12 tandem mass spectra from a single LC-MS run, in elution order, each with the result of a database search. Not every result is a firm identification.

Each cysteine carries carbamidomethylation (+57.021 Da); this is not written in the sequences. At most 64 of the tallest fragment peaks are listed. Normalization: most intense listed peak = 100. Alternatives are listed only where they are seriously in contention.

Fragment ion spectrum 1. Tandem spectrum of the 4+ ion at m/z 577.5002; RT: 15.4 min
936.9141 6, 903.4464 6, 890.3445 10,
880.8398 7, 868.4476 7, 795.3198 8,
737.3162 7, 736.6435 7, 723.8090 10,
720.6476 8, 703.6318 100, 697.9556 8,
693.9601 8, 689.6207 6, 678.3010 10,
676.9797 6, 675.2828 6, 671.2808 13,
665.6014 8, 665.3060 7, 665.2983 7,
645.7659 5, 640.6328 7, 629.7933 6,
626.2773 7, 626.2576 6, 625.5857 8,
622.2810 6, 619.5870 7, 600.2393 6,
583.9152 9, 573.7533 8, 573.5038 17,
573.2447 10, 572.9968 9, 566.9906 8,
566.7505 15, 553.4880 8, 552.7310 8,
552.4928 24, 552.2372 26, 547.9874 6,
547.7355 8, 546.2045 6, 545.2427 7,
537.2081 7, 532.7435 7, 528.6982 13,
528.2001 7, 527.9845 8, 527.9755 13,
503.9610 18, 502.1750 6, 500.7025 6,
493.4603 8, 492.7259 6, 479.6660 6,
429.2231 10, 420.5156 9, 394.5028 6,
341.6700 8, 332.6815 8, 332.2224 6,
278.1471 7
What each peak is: 795.3198 y12 2+, 625.5857 y14 3+ +ER, 671.2808 y15 3+ +H, 703.6318 y16 3+ +P, 527.9755 y16 4+, 552.2372 y17 4+ +P, 429.2231 y3-NH3, 278.1471 b3-H2O, 572.9968 precursor-H2O 4+, 573.2447 precursor-NH3 4+, 552.4928 y17 4+ M+1
Putative IDs:
  TPPHERPY(ph)ACPVESCDRR	50%
  T(ph)PPHERPYACPVESCDRR	5%
  none of these	45%
Positional isomers that this scan does not fully resolve.

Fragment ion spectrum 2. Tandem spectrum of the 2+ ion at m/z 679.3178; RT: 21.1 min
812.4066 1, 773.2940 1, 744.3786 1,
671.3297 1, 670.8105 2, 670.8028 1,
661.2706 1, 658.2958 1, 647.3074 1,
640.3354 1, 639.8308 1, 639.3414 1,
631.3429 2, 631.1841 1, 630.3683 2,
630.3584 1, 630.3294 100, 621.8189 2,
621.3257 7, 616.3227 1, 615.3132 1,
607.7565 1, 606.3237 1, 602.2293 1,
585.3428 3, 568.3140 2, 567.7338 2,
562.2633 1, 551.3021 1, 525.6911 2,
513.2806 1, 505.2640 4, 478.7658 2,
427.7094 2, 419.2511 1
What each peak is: 585.3428 y5, 478.7658 y8 2+ +SQR, 562.2633 y9 2+ +S(ph), 773.2940 b6, 568.3140 y5-NH3, 513.2806 y9-H3PO4 2+, 630.3294 precursor-H3PO4 2+, 670.8028 precursor-NH3 2+
Putative IDs:
  SFS(ph)SQRPVVDR	75%
  SFSS(ph)QRPVVDR	5%
  none of these	20%
Positional isomers that this scan does not fully resolve.

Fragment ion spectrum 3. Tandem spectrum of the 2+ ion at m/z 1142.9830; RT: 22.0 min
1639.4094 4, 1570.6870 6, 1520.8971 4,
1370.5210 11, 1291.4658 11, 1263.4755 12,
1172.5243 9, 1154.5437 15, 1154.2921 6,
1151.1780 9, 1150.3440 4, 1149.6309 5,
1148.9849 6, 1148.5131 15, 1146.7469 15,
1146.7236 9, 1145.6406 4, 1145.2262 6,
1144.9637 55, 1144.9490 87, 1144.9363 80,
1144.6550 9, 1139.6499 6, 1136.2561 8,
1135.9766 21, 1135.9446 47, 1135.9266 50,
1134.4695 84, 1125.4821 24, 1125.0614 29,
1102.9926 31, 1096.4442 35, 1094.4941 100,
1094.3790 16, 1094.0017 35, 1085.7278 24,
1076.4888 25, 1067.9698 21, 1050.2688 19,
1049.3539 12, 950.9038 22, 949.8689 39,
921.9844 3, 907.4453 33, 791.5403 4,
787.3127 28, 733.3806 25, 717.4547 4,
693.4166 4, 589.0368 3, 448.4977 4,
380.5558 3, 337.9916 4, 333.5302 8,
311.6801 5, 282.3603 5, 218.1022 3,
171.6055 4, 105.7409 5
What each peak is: 733.3806 y6, 907.4453 y8 +SS, 1049.3539 b9, 1291.4658 b11 +EL, 1094.0017 precursor-H3PO4 2+, 1134.4695 precursor-NH3 2+
Putative IDs:
  IHQDSES(ph)GDELSSSSTEQIR	30%
  IHQDS(ph)ESGDELSSSSTEQIR	30%
  none of these	40%
Positional isomers that this scan does not fully resolve.

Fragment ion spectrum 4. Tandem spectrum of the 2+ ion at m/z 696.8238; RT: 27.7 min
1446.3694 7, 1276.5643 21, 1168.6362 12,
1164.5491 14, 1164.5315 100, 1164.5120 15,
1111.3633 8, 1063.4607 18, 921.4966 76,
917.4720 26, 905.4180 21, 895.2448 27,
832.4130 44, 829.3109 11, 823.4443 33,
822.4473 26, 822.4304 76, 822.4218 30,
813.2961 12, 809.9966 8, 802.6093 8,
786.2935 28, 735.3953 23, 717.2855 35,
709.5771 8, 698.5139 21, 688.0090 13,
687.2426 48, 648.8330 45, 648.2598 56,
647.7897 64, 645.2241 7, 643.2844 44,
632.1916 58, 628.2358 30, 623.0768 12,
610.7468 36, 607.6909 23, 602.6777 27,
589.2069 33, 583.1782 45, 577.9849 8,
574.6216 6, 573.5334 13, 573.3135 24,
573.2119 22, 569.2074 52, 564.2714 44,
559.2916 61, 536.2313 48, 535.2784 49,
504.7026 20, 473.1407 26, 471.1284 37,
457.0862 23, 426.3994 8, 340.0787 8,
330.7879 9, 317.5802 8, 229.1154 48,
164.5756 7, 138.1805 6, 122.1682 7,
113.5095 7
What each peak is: 535.2784 y5, 735.3953 y7 +SL, 822.4304 y8 +S, 921.4966 y9 +V, 1164.5315 y10 +Y(ph), 229.1154 b2 +VE, 1276.5643 y11-NH3
Putative IDs:
  VEY(ph)VSSLSSSVR	90%

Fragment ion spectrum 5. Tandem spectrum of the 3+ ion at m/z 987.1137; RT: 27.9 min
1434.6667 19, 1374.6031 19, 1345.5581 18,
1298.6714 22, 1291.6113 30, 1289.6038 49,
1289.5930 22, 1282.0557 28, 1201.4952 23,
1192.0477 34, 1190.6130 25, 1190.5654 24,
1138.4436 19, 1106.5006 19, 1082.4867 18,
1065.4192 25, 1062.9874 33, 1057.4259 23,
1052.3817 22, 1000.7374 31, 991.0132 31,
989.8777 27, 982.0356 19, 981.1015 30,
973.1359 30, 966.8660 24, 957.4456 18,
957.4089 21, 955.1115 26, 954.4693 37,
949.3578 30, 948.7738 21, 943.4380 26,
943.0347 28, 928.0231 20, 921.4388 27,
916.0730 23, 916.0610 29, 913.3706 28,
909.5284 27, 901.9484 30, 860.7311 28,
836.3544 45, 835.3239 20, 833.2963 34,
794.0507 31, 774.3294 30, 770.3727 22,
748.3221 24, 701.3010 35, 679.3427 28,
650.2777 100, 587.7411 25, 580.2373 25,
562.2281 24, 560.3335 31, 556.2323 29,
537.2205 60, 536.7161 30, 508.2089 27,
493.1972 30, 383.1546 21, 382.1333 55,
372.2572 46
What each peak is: 372.2572 y3 +PKK, 560.3335 y5 +ST, 1201.4952 y10, 1062.9874 y20 2+, 1106.5006 y21 2+ +S, 1190.5654 y23 2+ +PA, 1289.6038 y25 2+ +PT, 382.1333 b3 +TLS(ph), 580.2373 b5 +PT, 748.3221 b7 +PA, 562.2281 b5-H2O, 954.4693 precursor-H3PO4 3+, 981.1015 precursor-H2O 3+
Putative IDs:
  TLS(ph)PTPASATAPTSQGIPTS(ph)DEESTPKK	25%
  TLS(ph)PTPASATAPTSQGIPT(ph)SDEESTPKK	20%
  TLS(ph)PTPASATAPTS(ph)QGIPTSDEESTPKK	10%
  TLS(ph)PTPASATAPTSQGIPTSDEEST(ph)PKK	5%
  none of these	40%
Positional isomers that this scan does not fully resolve.

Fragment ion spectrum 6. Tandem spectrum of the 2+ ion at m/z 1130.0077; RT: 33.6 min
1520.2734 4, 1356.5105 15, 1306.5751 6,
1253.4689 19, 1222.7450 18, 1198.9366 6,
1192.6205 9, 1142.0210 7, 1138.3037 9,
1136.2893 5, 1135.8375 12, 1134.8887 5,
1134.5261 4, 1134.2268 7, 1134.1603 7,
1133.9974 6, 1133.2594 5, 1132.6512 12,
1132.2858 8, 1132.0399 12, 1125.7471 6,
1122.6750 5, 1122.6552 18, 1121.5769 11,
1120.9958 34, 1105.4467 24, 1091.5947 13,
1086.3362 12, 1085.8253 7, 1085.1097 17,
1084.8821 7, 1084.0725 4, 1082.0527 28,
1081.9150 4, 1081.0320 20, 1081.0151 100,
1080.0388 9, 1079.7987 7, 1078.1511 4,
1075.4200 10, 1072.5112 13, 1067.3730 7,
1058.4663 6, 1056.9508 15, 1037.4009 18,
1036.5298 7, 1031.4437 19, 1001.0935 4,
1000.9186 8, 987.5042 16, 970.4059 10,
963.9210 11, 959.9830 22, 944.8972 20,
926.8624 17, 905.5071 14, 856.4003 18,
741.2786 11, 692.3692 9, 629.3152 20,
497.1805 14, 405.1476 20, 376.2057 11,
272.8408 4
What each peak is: 905.5071 y9, 1091.5947 y11 +SV, 1192.6205 y12 +T, 1067.3730 b10, 1056.9508 b21 2+, 741.2786 b8-H3PO4, 1081.0151 precursor-H3PO4 2+, 1120.9958 precursor-H2O 2+
Putative IDs:
  S(ph)SSHDSGTDITSVTLGDTTAVK	45%
  none of these	55%

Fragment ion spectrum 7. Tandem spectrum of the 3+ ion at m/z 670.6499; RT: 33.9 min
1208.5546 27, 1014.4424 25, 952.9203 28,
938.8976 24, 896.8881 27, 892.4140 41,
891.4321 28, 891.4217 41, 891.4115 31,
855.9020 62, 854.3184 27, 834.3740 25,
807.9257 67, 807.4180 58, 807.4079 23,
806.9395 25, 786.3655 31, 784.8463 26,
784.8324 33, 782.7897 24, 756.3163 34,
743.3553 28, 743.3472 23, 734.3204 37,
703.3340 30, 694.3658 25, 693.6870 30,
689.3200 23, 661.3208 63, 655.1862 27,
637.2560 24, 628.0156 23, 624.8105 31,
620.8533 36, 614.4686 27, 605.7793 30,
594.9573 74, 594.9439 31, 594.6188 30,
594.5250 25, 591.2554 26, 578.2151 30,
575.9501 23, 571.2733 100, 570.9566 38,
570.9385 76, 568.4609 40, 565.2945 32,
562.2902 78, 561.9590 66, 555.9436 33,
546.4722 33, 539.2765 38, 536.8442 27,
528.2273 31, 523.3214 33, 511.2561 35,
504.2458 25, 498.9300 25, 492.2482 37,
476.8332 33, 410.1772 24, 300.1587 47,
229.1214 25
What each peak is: 1208.5546 y11, 661.3208 y12 2+ +I, 855.9020 y15 2+ +PEY, 570.9385 y15 3+, 891.4217 y16 2+ +A, 594.6188 y16 3+, 229.1214 b2 +VE, 300.1587 b3 +A, 689.3200 b6 +PEY, 896.8881 b16 2+, 571.2733 y15 3+ M+1
Putative IDs:
  VEAPEYIPISDDPKAS(ph)AK	50%
  VEAPEYIPIS(ph)DDPKASAK	35%
  none of these	15%
Positional isomers that this scan does not fully resolve.

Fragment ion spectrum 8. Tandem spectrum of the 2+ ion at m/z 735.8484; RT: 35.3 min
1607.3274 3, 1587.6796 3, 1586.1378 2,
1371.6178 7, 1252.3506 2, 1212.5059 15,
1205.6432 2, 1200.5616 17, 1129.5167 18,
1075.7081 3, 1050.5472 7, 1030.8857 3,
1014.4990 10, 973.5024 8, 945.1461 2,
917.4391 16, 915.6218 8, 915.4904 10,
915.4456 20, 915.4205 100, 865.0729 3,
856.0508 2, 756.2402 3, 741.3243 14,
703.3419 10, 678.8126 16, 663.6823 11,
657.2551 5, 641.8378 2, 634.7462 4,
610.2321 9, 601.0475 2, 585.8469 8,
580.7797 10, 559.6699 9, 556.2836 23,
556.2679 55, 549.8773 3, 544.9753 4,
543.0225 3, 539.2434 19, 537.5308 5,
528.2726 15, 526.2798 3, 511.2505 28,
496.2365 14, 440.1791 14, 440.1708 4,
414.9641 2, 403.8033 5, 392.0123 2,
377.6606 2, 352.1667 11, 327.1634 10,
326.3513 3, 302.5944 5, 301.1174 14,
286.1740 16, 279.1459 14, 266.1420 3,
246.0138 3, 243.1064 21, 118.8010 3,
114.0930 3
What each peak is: 703.3419 y5, 915.4205 y7 +PD, 1014.4990 y8 +V, 1129.5167 y9 +D, 1200.5616 y10 +A, 1371.6178 y12 +GN, 556.2679 b6, 440.1791 b5-NH3, 539.2434 b6-NH3, 243.1064 GNA internal
Putative IDs:
  VGNADVPDY(ph)SLLK	99%

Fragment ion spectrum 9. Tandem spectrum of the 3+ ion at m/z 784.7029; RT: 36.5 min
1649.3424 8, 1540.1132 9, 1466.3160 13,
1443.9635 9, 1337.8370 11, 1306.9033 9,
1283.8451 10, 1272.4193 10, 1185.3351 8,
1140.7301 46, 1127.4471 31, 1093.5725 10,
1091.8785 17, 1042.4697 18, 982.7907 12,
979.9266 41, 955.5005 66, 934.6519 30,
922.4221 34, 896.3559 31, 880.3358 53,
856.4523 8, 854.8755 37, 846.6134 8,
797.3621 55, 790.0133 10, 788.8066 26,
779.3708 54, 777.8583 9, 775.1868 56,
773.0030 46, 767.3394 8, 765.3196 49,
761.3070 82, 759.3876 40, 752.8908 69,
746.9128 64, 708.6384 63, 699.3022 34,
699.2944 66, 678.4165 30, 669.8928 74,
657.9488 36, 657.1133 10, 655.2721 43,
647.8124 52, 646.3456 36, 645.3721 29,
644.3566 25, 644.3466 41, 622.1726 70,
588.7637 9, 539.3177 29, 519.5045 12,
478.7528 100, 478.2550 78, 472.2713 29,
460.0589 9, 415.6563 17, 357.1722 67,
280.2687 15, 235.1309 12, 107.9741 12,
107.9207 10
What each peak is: 644.3566 y5, 759.3876 y6 +D, 955.5005 y8 +PV, 478.2550 y8 2+, 779.3708 y13 2+, 699.3022 b12 2+, 797.3621 b14 2+ +PV, 854.8755 b15 2+ +D
Putative IDs:
  T(ph)GLSIRSSQEEEPVDPQLMR	25%
  TGLS(ph)IRSSQEEEPVDPQLMR	15%
  TGLSIRSS(ph)QEEEPVDPQLMR	10%
  TGLSIRS(ph)SQEEEPVDPQLMR	5%
  none of these	45%
Positional isomers that this scan does not fully resolve.

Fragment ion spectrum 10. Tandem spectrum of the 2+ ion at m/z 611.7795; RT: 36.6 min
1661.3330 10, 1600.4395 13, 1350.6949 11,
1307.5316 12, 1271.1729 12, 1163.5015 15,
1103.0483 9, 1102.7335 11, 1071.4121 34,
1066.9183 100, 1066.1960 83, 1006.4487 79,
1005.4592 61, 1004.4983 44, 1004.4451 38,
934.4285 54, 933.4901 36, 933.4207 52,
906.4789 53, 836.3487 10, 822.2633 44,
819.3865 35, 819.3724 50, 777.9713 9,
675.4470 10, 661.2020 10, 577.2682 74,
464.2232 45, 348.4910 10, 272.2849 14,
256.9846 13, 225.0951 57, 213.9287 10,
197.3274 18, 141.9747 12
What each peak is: 933.4207 y7, 1004.4451 y8 +A, 822.2633 b7, 934.4285 y7 M+1
Putative IDs:
  AFADSSY(ph)LLR	50%
  AFADSS(ph)YLLR	20%
  AFADS(ph)SYLLR	15%
Positional isomers that this scan does not fully resolve.

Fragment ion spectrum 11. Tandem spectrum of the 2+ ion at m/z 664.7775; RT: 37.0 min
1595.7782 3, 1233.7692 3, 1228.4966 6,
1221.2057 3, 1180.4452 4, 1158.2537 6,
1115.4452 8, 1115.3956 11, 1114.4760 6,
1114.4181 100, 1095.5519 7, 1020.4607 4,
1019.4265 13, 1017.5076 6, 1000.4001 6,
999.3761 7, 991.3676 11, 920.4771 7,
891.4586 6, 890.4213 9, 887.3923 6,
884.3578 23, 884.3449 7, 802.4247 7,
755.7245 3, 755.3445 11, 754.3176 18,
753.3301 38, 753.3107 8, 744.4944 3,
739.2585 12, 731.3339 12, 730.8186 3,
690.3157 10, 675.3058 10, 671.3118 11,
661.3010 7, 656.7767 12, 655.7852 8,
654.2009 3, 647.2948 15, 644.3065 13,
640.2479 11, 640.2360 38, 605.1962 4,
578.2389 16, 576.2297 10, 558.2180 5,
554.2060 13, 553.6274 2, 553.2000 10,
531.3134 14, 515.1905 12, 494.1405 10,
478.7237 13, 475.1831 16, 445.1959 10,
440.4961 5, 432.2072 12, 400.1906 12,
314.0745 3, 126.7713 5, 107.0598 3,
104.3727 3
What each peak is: 553.2000 y3 +Y(ph)YK, 640.2360 y4 +S, 753.3301 y5 +I, 884.3578 y6 +M, 999.3761 y7 +D, 1114.4181 y8 +D, 445.1959 b4, 576.2297 b5 +M, 558.2180 b5-H2O, 671.3118 b6-H2O, 655.7852 precursor-H2O 2+, 475.1831 LDDM internal
Putative IDs:
  TLDDMISY(ph)YK	70%
  TLDDMISYY(ph)K	30%
Positional isomers that this scan does not fully resolve.

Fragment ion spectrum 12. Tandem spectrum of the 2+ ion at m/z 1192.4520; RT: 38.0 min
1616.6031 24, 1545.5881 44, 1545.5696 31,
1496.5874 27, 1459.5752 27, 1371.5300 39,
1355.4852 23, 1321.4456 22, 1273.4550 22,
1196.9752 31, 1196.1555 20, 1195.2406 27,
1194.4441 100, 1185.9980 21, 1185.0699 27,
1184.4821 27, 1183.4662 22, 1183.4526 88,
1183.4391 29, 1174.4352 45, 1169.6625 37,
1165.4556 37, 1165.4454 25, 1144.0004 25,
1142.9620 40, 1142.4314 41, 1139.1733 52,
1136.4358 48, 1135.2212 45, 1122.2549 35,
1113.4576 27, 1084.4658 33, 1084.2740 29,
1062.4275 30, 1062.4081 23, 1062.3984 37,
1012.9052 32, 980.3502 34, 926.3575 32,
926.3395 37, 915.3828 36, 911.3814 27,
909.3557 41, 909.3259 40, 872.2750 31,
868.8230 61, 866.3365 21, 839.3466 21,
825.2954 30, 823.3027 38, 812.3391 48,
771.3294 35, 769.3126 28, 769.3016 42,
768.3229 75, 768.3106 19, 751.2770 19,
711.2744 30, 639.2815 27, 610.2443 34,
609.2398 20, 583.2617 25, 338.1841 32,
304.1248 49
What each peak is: 338.1841 y2 +YR, 639.2815 y5 +GED, 768.3106 y6 +E, 915.3828 y7 +F, 1371.5300 y10 +VY(ph)N, 1545.5881 y12 +SS, 609.2398 b5, 926.3575 b8 +TES, 1355.4852 b11 +SVY(ph), 1616.6031 b13 +NF, 751.2770 y6-NH3, 909.3259 b8-NH3, 1183.4526 precursor-H2O 2+
Putative IDs:
  NFTMDTESSVY(ph)NFEGEDYR	95%

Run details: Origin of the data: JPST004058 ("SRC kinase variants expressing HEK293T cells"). The origin of the sample is Homo sapiens. Conditions of this sample: strain: HEK293T; material: cell lysate; extract: TiO2 phosphopeptide enrichment. The protease used was trypsin.